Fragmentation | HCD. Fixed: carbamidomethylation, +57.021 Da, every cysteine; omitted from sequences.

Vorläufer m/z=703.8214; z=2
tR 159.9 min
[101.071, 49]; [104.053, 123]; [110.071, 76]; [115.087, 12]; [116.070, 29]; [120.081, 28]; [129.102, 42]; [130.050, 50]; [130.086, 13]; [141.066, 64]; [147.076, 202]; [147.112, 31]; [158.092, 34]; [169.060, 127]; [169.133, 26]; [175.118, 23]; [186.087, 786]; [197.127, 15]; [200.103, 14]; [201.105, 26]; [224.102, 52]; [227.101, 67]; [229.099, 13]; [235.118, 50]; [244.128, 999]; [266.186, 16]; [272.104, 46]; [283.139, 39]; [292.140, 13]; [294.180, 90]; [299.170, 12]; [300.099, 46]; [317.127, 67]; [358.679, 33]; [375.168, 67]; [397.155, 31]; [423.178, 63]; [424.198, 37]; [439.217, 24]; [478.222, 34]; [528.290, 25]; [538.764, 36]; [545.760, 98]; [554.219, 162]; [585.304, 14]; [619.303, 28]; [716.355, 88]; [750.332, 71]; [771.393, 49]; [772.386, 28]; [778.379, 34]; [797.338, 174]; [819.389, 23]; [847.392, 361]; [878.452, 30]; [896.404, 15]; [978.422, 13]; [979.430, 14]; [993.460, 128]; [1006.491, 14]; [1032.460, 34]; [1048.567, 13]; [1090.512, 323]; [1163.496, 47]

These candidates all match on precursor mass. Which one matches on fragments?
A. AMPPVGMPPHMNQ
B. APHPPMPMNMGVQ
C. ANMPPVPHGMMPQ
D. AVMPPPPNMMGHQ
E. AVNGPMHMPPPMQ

C, sequence ANMPPVPHGMMPQ.

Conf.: very strong
Fragment assignments:
| m/z | ion |
|---|---|
| 147.08 | y1 |
| 244.13 | y2 |
| 375.17 | y3 |
| 797.34 | y7 |
| 896.40 | y8 |
| 993.46 | y9 |
| 1090.51 | y10 |
| 545.76 | y10^2+ |
| 186.09 | b2 |
| 317.13 | b3 |
| 1032.46 | b10 |
| 130.05 | y1-NH3 |
| 227.10 | y2-NH3 |
| 169.06 | b2-NH3 |
| 300.10 | b3-NH3 |
| 397.16 | b4-NH3 |
| 158.09 | a2 |
| 169.13 | int. PV-CO |
| 197.13 | int. PV |
| 201.11 | int. MP-CO |
| 229.10 | int. MP |
| 235.12 | int. PH |
| 292.14 | int. PHG |
| 294.18 | int. PPV |
| 423.18 | int. PHGM |
| 528.29 | int. PPVPH |
| 554.22 | int. PHGMM |
| 619.30 | int. PVPHGM |
| 101.07 | imm(Q) |
| 104.05 | imm(M) |
| 110.07 | imm(H) |